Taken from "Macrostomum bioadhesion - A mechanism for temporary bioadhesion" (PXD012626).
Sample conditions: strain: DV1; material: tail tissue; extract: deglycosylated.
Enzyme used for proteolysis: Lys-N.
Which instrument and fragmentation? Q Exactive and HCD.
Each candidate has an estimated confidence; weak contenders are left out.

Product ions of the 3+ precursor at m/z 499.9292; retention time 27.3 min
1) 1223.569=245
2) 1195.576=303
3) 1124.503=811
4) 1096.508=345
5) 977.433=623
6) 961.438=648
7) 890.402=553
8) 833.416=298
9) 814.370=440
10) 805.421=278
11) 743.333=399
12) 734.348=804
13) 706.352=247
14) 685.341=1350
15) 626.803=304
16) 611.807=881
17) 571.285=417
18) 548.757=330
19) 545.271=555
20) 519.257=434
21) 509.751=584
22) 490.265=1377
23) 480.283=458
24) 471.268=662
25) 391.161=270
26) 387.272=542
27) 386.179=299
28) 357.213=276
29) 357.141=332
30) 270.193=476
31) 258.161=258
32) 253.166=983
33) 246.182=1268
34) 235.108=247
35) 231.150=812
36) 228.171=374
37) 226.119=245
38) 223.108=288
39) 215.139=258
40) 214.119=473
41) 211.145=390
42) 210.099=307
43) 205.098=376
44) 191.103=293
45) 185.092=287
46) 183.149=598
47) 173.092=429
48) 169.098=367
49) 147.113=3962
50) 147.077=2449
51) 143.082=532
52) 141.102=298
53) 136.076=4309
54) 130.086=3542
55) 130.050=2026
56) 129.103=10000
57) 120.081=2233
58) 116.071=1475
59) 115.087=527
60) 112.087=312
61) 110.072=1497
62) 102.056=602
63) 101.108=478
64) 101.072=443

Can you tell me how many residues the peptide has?
The peptide has 13 residues.

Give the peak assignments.
  101.108 a1
  102.056 immonium E
  112.087 immonium R-NH3
  120.081 immonium F
  129.103 y1-H2O
  130.086 y1-NH3
  136.076 immonium Y
  147.113 y1
  228.171 y2-H2O
  246.182 y2
  258.161 b2-H2O
  391.161 int. FGAD
  480.283 y4
  490.265 y8^2+
  509.751 b9^2+
  519.257 b5
  545.271 b10^2+
  611.807 y11^2+
  626.803 b11^2+
  685.341 y12^2+

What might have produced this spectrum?
KFGADERVDAYVK
Certainty: 0.99

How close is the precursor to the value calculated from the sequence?
The m/z should be 499.9281 in theory, so the error is +2.3 ppm.

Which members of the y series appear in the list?
y1, y2, y4, y8, y11 and y12.

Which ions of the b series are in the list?
b5, b9, b10 and b11.